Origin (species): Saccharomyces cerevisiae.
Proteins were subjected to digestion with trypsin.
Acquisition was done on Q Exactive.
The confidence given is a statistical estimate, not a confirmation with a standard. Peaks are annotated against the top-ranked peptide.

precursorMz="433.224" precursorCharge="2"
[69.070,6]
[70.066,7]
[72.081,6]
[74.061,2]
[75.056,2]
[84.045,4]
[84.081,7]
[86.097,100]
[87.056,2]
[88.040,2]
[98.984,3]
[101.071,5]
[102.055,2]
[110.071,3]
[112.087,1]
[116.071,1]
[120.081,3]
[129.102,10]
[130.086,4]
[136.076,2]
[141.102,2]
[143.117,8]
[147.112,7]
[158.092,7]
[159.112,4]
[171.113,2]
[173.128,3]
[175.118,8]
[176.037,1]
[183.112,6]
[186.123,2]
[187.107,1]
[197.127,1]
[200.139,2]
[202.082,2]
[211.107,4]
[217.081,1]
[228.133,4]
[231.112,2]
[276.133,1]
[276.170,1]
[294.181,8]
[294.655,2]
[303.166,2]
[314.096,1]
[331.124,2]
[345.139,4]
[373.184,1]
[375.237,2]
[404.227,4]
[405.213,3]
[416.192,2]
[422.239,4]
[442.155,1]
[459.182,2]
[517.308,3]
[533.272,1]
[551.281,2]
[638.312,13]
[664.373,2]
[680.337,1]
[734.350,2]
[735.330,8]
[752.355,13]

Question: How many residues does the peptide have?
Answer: Length: 7 residues.

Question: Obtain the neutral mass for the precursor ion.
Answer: 864.433 Da. Working: subtract the proton mass 1.00728 from the m/z, then multiply by 2.

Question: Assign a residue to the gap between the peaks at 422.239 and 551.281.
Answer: Difference 129.042, in line with glutamate (E) (residue mass 129.043).

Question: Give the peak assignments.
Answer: 147.112 y1, 294.181 y2, 422.239 y3, 551.281 y4, 638.312 y5, 752.355 y6, 228.133 b2, 129.102 y1-H2O, 130.086 y1-NH3, 276.170 y2-H2O, 404.227 y3-H2O, 405.213 y3-NH3, 533.272 y4-H2O, 734.350 y6-H2O, 735.330 y6-NH3, 211.107 b2-NH3, 200.139 a2, 202.082 internal-NS, 217.081 internal-SE, 276.133 internal-QF, 331.124 internal-NSE, 345.139 internal-SEQ, 459.182 internal-NSEQ, 84.045 immonium E-H2O, 84.081 immonium K-NH3, 86.097 immonium L/I, 87.056 immonium N, 101.071 immonium Q, 102.055 immonium E, 120.081 immonium F

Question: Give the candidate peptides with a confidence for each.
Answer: INSEQFK - 0.99

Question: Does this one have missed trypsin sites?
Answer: Missed sites: 0.

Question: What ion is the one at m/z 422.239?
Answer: m/z 422.239 corresponds to y3, i.e. the last 3 residues (QFK), charge 1+.

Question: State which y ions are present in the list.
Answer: y1, y2, y3, y4, y5 and y6.